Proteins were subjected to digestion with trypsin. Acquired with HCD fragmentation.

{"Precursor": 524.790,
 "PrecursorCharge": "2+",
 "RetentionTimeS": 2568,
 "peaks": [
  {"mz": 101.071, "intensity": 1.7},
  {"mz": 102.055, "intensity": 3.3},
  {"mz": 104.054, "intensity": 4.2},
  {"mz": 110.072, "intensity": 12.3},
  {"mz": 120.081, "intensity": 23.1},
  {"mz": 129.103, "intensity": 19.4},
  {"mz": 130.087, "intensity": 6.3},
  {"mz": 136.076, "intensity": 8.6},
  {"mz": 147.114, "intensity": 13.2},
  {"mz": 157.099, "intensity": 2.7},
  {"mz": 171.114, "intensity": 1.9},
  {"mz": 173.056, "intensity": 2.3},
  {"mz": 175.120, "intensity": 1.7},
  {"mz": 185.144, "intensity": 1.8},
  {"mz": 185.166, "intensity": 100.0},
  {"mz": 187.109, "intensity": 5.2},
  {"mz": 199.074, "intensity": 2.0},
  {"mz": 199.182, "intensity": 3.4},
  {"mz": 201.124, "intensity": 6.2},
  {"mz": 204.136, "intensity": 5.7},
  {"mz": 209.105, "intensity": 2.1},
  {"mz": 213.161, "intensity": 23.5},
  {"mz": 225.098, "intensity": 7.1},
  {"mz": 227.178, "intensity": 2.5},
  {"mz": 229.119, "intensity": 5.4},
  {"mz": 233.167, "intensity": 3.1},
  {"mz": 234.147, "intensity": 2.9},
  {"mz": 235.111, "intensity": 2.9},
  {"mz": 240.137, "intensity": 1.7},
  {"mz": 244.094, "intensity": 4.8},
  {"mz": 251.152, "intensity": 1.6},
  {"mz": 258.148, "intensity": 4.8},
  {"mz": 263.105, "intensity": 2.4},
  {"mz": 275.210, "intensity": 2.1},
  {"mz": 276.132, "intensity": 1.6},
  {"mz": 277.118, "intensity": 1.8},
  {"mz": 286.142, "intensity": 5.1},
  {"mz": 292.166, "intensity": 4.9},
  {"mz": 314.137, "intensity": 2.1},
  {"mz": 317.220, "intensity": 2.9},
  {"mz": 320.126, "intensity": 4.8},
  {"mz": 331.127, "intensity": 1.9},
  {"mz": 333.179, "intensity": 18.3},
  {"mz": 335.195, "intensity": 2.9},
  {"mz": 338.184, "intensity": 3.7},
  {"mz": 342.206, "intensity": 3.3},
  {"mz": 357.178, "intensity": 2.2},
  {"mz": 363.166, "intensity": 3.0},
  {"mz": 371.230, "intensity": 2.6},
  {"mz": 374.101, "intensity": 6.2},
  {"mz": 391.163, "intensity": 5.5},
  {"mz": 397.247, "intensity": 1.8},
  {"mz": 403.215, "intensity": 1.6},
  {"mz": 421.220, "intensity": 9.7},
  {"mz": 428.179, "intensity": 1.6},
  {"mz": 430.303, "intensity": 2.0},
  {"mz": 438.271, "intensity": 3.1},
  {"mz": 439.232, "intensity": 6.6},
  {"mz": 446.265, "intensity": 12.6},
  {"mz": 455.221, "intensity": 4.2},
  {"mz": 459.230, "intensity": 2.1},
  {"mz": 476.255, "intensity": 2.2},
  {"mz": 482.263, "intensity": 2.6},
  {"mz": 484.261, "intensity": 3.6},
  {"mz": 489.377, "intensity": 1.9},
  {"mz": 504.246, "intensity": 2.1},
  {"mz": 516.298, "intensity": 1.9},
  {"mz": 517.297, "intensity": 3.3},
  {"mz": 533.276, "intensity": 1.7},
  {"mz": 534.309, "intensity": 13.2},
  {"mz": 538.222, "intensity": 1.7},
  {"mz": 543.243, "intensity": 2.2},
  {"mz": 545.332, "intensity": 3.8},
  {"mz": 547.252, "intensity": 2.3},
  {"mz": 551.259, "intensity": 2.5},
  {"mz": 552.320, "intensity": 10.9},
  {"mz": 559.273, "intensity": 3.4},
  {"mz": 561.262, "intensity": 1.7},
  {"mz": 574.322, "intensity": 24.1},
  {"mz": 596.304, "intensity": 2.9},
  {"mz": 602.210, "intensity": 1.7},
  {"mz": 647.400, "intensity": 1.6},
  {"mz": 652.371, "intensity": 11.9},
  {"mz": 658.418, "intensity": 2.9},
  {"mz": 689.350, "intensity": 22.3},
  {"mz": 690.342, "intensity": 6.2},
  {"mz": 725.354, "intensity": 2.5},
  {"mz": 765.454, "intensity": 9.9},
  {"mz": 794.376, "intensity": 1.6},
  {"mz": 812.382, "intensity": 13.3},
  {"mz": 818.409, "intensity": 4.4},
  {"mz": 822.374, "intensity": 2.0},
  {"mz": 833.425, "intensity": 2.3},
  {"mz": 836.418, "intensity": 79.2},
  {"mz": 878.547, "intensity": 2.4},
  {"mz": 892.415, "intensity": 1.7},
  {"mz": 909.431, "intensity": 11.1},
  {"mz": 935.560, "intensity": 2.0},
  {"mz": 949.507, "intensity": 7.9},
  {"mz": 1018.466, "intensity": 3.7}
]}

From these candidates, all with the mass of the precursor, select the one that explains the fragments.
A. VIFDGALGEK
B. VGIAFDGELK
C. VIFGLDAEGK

A, namely VIFDGALGEK. Matches among the b and y ions: 9 for A, 4 for B and 7 for C.

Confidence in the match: confident
Labelled peaks: 102.055 (Imm-E); 120.081 (Imm-F); 129.103 (y_1-H2O); 130.087 (y_1-NH3); 147.114 (y_1); 171.114 (int. LG); 173.056 (int. DG); 185.166 (a_2); 213.161 (b_2); 235.111 (int. FD-CO); 244.094 (int. DGA); 258.148 (y_2-H2O); 263.105 (int. FD); 320.126 (int. FDG); 333.179 (y_3); 357.178 (int. DGAL); 391.163 (int. FDGA); 446.265 (y_4); 517.297 (y_5); 574.322 (y_6); 689.350 (y_7); 818.409 (y_8-H2O); 836.418 (y_8); 949.507 (y_9)